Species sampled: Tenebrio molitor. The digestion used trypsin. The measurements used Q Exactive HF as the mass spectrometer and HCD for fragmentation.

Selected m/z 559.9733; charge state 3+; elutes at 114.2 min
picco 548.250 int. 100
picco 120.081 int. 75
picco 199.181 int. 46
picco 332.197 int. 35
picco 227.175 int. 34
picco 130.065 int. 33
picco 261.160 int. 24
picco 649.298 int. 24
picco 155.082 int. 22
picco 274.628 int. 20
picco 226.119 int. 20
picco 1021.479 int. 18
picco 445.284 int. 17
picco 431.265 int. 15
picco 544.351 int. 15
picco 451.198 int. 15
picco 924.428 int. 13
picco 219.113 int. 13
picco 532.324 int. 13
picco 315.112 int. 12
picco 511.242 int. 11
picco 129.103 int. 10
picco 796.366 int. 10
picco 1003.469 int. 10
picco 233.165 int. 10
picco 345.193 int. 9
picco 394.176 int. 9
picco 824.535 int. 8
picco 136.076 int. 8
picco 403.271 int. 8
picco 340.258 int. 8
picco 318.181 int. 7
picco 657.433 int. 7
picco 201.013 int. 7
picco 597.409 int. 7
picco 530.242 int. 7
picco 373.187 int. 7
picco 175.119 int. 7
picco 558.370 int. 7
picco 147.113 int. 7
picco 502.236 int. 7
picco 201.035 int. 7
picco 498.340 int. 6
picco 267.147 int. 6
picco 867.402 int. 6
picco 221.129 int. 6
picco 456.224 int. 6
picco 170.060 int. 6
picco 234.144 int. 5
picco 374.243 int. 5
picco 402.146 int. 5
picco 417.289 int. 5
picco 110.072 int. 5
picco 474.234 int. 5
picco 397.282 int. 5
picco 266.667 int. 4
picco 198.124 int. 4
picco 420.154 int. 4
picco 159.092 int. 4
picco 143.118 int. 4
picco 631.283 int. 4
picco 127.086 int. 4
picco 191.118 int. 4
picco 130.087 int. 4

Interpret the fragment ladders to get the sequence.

The precursor ion (m/z 559.9733, charge 3+) has a neutral mass of 1676.898 Da.

y series, read from the C-terminus, beginning at water plus a proton (19.018):
y1 147.113: +128.095 = K
y2 234.144: +87.031 = S
y3 394.176: +160.032 = C(+57.02)
y4 451.198: +57.022 = G
y5 548.250: +97.052 = P
y6 649.298: +101.048 = T
y7 796.366: +147.068 = F
y8 867.402: +71.036 = A
y9 924.428: +57.026 = G
y10 1021.479: +97.051 = P
Delta (MH+ - last y): 656.43 = a gap, not read here

From a start of one proton (1.007), the b ions read from the N-terminal end:
b2 227.175: +226.168 = perhaps L/I + L/I
b3 340.258: +113.083 = L/I
b5 558.370: +218.112 = a mass that would fit A + F
b6 657.433: +99.063 = V

From these steps alone: [226.168 Da]L[218.112 Da]VPGAFTPGC[+57.0215]SK. L = Leu or Ile.

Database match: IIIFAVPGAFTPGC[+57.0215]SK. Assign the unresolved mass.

II weighs 226.168, for the gap of 226.168.
FA weighs 218.106, for the gap of 218.112.
Whole peptide: calculated 1676.896 Da, measured 1676.898.

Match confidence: 0.99
Ion assignments: F immonium at 120.081 | int(PG-CO) at 127.086 | y1-H2O at 129.103 | y1-NH3 at 130.087 | y1 at 147.113 | int(PG) at 155.082 | int(FA-CO) at 191.118 | a2 at 199.181 | int(FA) at 219.113 | int(PGA) at 226.119 | b2 at 227.175 | int(IF-CO) at 233.165 | y2 at 234.144 | int(IF) at 261.160 | y5++ at 274.628 | int(PGC[+57.0215]) at 315.112 | int(FAV) at 318.181 | int(IFA) at 332.197 | b3 at 340.258 | int(PGAF) at 373.187 | int(IIF) at 374.243 | y3 at 394.176 | int(PGC[+57.0215]S) at 402.146 | int(IFAV) at 431.265 | int(IIFA) at 445.284 | y4 at 451.198 | int(PGAFT) at 474.234 | y10-H2O++ at 502.236 | y10++ at 511.242 | y5-H2O at 530.242 | y5 at 548.250 | b5 at 558.370 | y6-H2O at 631.283 | y6 at 649.298 | b6 at 657.433 | y7 at 796.366 | y8 at 867.402 | y9 at 924.428 | y10-H2O at 1003.469 | y10 at 1021.479